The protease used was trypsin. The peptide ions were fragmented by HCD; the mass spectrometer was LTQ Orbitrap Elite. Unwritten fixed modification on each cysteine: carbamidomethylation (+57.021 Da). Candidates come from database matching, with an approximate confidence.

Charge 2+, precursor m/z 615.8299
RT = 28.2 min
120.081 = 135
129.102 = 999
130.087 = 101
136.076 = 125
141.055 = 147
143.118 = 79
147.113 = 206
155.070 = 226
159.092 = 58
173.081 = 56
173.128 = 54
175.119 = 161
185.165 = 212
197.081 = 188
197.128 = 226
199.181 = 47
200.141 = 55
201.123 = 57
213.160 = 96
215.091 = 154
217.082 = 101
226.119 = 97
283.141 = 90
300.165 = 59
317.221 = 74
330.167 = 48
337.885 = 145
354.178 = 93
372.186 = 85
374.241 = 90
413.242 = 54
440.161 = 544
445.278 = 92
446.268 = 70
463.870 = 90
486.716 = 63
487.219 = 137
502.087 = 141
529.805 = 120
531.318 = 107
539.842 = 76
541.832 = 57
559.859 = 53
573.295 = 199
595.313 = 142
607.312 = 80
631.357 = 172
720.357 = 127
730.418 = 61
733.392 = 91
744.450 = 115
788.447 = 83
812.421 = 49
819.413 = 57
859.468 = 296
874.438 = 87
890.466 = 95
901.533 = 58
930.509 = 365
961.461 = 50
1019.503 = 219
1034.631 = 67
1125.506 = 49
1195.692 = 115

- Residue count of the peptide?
  12 residues long.

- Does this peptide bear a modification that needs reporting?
  The answer is no.

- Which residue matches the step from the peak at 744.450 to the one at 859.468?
  Taking the difference yields 115.018, in agreement with aspartate (D), residue mass 115.027.

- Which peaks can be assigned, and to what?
  147.113 is y1+ | 317.221 is y3+ | 374.241 is y4+ | 445.278 is y5+ | 631.357 is y6+ | 744.450 is y7+ | 859.468 is y8+ | 930.509 is y9+ | 529.805 is y10++ | 372.186 is b4+ | 487.219 is b5+ | 129.102 is y1-H2O+ | 130.087 is y1-NH3+ | 283.141 is b3-H2O+ | 354.178 is b4-H2O+ | 607.312 is precursor-NH3++ | 159.092 is imm(W)

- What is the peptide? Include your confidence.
  GDKADIWAGGLK (almost certain, 99%)

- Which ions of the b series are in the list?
  b4 and b5.

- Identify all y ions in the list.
  y1, y3, y4, y5, y6, y7, y8, y9 and y10.

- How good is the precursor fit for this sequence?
  Calculated m/z 615.8275 implies an error of +3.9 ppm.

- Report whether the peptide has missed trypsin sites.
  Yes: after K3 (1 in all).